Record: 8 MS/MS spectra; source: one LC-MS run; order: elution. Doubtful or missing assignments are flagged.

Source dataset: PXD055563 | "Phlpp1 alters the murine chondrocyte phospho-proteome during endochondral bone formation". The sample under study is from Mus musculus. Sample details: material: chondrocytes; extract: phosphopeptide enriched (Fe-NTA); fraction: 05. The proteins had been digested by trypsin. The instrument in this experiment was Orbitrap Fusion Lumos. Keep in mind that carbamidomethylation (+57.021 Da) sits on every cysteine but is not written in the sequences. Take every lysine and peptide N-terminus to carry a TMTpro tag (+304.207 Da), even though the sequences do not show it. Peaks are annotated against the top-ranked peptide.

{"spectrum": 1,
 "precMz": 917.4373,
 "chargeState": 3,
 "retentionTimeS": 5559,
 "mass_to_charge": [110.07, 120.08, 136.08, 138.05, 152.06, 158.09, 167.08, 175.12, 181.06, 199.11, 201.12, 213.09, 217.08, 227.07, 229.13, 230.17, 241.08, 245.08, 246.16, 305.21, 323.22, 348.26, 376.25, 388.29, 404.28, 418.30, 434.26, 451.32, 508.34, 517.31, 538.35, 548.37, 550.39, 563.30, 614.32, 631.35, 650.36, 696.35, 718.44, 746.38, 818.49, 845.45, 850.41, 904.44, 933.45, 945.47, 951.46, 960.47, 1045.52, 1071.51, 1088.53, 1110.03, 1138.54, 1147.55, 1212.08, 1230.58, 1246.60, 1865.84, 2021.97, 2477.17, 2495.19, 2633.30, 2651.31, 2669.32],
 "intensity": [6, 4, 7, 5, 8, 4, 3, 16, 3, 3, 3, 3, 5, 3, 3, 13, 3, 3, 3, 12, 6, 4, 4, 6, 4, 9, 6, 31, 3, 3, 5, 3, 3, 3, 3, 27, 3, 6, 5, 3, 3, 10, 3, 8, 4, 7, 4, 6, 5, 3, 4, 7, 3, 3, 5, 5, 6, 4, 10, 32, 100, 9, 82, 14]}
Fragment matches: {"175.12": "y1+", "246.16": "y2+", "517.31": "y5+", "631.35": "y6+", "746.38": "y7+", "845.45": "y8+", "960.47": "y9+", "1088.53": "y10+", "696.35": "y12++", "434.26": "b1+", "563.30": "b2+", "850.41": "b5+", "951.46": "b6+", "158.09": "y1-NH3+", "229.13": "y2-NH3+", "614.32": "y6-NH3+", "1071.51": "y10-NH3+", "945.47": "y17-H3PO4++", "1045.52": "y19-H3PO4++", "1110.03": "y20-H3PO4++", "933.45": "b6-H2O+", "904.44": "b13-H3PO4++", "2021.97": "b15-H3PO4+", "1147.55": "b18-H3PO4++", "120.08": "F immonium", "305.21": "intact tag"}
Best candidate: EEAESTLQS[Phospho]FRQDVDNASLAR
Estimated confidence: good

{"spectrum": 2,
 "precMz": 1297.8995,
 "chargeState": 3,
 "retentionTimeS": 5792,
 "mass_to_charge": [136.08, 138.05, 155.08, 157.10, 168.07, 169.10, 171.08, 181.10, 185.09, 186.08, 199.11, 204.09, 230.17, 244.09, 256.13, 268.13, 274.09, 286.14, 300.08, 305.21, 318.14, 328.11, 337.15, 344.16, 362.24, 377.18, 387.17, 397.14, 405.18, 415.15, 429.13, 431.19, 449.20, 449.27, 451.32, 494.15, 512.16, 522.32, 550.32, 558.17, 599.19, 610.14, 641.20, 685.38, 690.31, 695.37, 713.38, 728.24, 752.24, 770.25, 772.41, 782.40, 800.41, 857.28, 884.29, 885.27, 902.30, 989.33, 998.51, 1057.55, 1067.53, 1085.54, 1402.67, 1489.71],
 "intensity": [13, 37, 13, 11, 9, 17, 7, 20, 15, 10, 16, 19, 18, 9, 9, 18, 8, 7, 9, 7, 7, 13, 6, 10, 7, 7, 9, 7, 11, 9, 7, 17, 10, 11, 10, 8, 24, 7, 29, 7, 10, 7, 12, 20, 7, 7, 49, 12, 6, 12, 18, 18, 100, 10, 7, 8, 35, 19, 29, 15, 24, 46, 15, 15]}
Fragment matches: {"362.24": "b1+", "449.27": "b2+", "550.32": "b3+", "713.38": "b4+", "800.41": "b5+", "998.51": "b7+", "1085.54": "b8+", "1402.67": "b11+", "1489.71": "b12+", "244.09": "y2-H2O+", "902.30": "y8-H3PO4+", "989.33": "y9-H3PO4+", "695.37": "b4-H2O+", "782.40": "b5-H2O+", "1067.53": "b8-H2O+", "522.32": "a3+", "685.38": "a4+", "772.41": "a5+", "1057.55": "a8+", "155.08": "internal PG", "157.10": "internal SP-CO", "169.10": "internal PA", "181.10": "internal PT-H2O", "185.09": "internal SP", "199.11": "internal PT", "256.13": "internal SPA", "268.13": "internal SPT-H2O", "286.14": "internal SPT", "318.14": "internal PGY", "328.11": "internal PDD", "405.18": "internal SPGY", "415.15": "internal SPDD", "449.20": "internal TYSP", "610.14": "internal PDDS[Phospho]D", "136.08": "Y immonium", "305.21": "intact tag"}
Best candidate: GSTYSPTSPGYSPTSPTYSLTSPAISPDDS[Phospho]DEEN
Estimated confidence: tentative
Next best: GSTYSPTSPGYSPTSPTYSLTSPAIS[Phospho]PDDSDEEN - speculative

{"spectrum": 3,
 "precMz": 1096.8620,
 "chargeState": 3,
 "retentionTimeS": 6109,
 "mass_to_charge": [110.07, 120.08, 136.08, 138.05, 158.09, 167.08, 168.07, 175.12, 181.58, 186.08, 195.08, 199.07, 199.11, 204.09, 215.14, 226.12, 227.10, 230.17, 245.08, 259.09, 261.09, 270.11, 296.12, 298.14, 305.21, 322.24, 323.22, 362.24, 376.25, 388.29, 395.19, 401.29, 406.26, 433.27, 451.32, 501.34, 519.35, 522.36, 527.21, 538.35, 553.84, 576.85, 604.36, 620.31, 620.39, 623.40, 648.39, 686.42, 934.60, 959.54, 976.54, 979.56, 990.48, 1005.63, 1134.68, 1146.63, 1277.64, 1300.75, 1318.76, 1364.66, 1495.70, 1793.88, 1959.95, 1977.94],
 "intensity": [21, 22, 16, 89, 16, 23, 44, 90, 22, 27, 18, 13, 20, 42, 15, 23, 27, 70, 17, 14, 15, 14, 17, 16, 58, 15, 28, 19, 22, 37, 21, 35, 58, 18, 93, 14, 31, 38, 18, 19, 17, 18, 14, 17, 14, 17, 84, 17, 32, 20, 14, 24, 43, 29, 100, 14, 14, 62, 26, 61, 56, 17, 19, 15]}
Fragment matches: {"175.12": "y1+", "990.48": "y9+", "1277.64": "y12+", "1364.66": "y13+", "1495.70": "y14+", "433.27": "b1+", "1793.88": "b10+", "158.09": "y1-NH3+", "934.60": "b3-H3PO4+", "1005.63": "b4-H3PO4+", "1134.68": "b5-H3PO4+", "1318.76": "b7-H3PO4+", "298.14": "internal AEP", "305.21": "intact tag"}
Best candidate: QKS[Phospho]AEPSPT[Phospho]VMSSSLGSNLSELDR
Estimated confidence: speculative
Next best: QKS[Phospho]AEPS[Phospho]PTVMSSSLGSNLSELDR - speculative; QKSAEPS[Phospho]PT[Phospho]VMSSSLGSNLSELDR - speculative

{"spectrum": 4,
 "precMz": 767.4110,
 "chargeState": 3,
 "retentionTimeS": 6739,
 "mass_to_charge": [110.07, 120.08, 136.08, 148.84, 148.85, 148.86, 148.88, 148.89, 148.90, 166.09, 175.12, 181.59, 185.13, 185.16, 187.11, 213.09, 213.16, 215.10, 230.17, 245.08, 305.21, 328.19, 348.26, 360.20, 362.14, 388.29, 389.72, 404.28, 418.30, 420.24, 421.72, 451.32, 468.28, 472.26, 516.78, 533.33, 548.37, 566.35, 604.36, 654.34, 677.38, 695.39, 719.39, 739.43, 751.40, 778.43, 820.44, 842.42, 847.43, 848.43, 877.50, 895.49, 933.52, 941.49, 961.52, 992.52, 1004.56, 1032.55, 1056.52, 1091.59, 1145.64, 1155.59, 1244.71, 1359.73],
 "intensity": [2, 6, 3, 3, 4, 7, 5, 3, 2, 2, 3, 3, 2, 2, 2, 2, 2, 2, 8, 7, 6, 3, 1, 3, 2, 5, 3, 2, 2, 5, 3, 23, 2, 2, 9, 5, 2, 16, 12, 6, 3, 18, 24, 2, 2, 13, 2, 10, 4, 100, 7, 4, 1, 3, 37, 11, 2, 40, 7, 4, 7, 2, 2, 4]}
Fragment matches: {"451.32": "y1+", "566.35": "y2+", "695.39": "y3+", "842.42": "y4+", "421.72": "y4++", "941.49": "y5+", "1056.52": "y6+", "1155.59": "y7+", "420.24": "b1+", "533.33": "b2+", "604.36": "b3+", "719.39": "b4+", "848.43": "b5+", "961.52": "b6+", "1032.55": "b7+", "1145.64": "b8+", "1244.71": "b9+", "1359.73": "b10+", "677.38": "y3-H2O+", "778.43": "y4-CH4SO+", "389.72": "y4-CH4SO++", "877.50": "y5-CH4SO+", "992.52": "y6-CH4SO+", "1091.59": "y7-CH4SO+", "820.44": "a5+", "933.52": "a6+", "1004.56": "a7+", "185.13": "internal LA", "185.16": "internal LV-CO", "187.11": "internal VD-CO", "213.16": "internal LV", "215.10": "internal VD", "245.08": "internal DE", "328.19": "internal LVD", "362.14": "internal DVM[Oxidation]", "305.21": "intact tag"}
Best candidate: DLADELALVDVM[Oxidation]EDK
Estimated confidence: firm

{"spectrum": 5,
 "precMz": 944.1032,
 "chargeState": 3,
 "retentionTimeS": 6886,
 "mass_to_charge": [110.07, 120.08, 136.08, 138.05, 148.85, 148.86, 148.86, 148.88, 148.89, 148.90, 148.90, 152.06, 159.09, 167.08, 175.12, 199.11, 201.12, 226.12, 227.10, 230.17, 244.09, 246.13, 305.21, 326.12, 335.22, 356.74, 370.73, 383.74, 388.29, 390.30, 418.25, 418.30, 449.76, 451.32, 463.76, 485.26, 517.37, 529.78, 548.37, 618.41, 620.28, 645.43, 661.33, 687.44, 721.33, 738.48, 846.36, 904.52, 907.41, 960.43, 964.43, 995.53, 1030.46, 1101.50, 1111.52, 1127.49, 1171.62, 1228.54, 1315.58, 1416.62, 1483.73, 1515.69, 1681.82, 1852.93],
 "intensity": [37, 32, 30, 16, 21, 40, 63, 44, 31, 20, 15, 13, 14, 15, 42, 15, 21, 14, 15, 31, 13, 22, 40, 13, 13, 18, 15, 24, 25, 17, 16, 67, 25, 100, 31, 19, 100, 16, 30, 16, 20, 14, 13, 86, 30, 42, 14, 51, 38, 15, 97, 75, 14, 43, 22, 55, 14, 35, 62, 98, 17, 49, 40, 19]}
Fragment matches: {"175.12": "y1+", "620.28": "y5+", "721.33": "y6+", "907.41": "y7+", "964.43": "y8+", "1127.49": "y9+", "1228.54": "y10+", "1315.58": "y11+", "1416.62": "y12+", "1515.69": "y13+", "418.30": "b1+", "517.37": "b2+", "618.41": "b3+", "687.44": "b4-H3PO4+", "390.30": "a1+", "201.12": "internal VT", "136.08": "Y immonium", "159.09": "W immonium", "305.21": "intact tag"}
Best candidate: LVTS[Phospho]PCCIVTSTYGWTANMER
Estimated confidence: firm

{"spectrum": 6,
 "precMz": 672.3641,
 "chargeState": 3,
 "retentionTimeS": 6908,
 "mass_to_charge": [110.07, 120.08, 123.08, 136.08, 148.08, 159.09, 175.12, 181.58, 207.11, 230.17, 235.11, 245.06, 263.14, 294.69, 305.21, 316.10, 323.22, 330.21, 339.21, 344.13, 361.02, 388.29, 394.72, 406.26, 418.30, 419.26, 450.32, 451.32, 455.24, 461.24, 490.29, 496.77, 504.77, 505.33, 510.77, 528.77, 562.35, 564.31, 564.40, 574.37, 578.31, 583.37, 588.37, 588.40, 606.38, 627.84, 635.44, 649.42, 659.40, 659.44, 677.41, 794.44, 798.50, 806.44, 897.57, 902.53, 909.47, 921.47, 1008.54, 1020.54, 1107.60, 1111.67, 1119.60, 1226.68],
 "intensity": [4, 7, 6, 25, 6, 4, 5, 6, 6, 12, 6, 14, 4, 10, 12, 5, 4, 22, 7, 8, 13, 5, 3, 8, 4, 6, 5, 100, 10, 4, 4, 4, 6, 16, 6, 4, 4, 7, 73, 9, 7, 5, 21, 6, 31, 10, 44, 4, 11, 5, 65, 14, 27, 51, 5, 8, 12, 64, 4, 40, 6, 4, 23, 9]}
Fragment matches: {"451.32": "y1+", "564.40": "y2+", "635.44": "y3+", "798.50": "y4+", "897.57": "y5+", "1111.67": "y7+", "406.26": "b1+", "505.33": "b2+", "588.37": "b3-H3PO4+", "659.40": "b4-H3PO4+", "806.44": "b5-H3PO4+", "921.47": "b6-H3PO4+", "1020.54": "b7-H3PO4+", "1119.60": "b8-H3PO4+", "207.11": "internal YA-CO", "235.11": "internal YA", "263.14": "internal VY", "136.08": "Y immonium", "305.21": "intact tag"}
Best candidate: TVT[Phospho]AM[Oxidation]DVVYALK
Estimated confidence: firm

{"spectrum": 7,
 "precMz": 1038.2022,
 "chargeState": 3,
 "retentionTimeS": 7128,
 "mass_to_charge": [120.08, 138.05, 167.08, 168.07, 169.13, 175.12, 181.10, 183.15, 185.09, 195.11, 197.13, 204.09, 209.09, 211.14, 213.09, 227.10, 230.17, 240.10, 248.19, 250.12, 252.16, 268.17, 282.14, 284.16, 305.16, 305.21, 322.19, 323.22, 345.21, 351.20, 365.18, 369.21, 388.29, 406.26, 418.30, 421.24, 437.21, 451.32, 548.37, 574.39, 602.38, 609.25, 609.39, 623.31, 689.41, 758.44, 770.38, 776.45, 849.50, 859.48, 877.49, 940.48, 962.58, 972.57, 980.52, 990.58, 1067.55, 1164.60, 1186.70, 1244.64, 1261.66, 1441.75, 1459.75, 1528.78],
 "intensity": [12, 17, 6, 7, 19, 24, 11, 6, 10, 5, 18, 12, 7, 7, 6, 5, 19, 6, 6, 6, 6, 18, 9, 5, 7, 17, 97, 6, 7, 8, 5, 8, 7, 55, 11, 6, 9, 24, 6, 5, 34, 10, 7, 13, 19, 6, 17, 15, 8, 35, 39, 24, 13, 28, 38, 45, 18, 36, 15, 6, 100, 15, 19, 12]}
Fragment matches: {"175.12": "y1+", "322.19": "y2+", "437.21": "y3+", "623.31": "y5+", "770.38": "y6+", "980.52": "y8+", "1067.55": "y9+", "1164.60": "y10+", "1261.66": "y11+", "1459.75": "y13+", "406.26": "b1+", "602.38": "b3+", "689.41": "b4+", "776.45": "b5+", "877.49": "b6+", "990.58": "b7+", "1186.70": "b9+", "305.16": "y2-NH3+", "1244.64": "y11-NH3+", "1441.75": "y13-H2O+", "1528.78": "y14-H3PO4+", "758.44": "b5-H2O+", "859.48": "b6-H2O+", "972.57": "b7-H2O+", "574.39": "a3+", "849.50": "a6+", "962.58": "a7+", "167.08": "internal PS-H2O", "169.13": "internal PV-CO", "183.15": "internal LP-CO", "185.09": "internal PS", "195.11": "internal PP", "197.13": "internal PV", "211.14": "internal LP", "268.17": "internal PVA", "282.14": "internal PPS", "284.16": "internal PVS", "369.21": "internal PVAT", "120.08": "F immonium", "305.21": "intact tag"}
Best candidate: TPVSSTLPVATQS[Phospho]PTPPSPLFSVDFR
Estimated confidence: good
Next best: TPVSSTLPVATQSPT[Phospho]PPSPLFSVDFR - speculative

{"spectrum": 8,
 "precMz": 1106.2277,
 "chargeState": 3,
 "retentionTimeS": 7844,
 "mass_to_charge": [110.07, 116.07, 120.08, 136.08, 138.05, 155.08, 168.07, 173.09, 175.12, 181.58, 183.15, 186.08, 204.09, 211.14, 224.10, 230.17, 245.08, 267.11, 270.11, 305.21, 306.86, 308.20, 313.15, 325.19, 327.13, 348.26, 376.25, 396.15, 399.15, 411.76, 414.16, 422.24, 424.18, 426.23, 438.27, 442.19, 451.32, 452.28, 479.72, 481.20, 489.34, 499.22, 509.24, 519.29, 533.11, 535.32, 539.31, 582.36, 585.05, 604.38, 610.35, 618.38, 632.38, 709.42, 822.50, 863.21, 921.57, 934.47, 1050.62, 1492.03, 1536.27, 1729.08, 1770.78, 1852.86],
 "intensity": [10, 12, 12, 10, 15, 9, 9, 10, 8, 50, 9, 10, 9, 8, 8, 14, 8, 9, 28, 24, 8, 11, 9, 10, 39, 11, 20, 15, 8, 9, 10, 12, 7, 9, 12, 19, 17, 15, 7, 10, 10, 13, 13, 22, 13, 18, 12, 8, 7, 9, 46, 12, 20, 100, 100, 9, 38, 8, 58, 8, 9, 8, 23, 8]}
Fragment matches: {"116.07": "y1+", "173.09": "y2+", "442.19": "y5+", "499.22": "y6+", "452.28": "b1+", "539.31": "b2+", "610.35": "b3+", "709.42": "b4+", "822.50": "b5+", "921.57": "b6+", "1050.62": "b7+", "155.08": "y2-H2O+", "270.11": "y3-H2O+", "327.13": "y4-H2O+", "424.18": "y5-H2O+", "481.20": "y6-H2O+", "582.36": "a3+", "183.15": "internal PL-CO", "211.14": "internal PL", "308.20": "internal PPL", "325.19": "internal PLN", "422.24": "internal PPLN", "438.27": "internal PLNL", "519.29": "internal PPPLN", "535.32": "internal PPLNL", "632.38": "internal PPPLNL", "120.08": "F immonium", "305.21": "intact tag"}
Best candidate: FSAVLVEPPPLNLPS[Phospho]AGLSSQELSGPGDGP
Estimated confidence: speculative
Next best: FSAVLVEPPPLNLPSAGLS[Phospho]SQELSGPGDGP - speculative; FSAVLVEPPPLNLPSAGLSS[Phospho]QELSGPGDGP - speculative; FSAVLVEPPPLNLPSAGLSSQELS[Phospho]GPGDGP - speculative